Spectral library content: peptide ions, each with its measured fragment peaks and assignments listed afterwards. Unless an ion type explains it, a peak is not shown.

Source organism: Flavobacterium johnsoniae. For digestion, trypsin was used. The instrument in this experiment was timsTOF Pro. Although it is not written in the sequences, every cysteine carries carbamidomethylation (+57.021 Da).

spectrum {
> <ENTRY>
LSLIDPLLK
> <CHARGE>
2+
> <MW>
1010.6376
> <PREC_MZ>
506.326
260.197(0.092) (y2)
296.198(0.041) (b3-H2O)
326.173(0.054) (internal-IDP)
373.282(0.032) (y3)
470.334(0.789) (y4)
585.356(0.598) (y5)
621.351(0.014) (b6-H2O)
639.369(0.086) (b6)
698.444(0.399) (y6)
811.523(1.000) (y7)
880.560(0.094) (y8-H2O)
898.556(0.784) (y8)
}
Estimated confidence: 0.99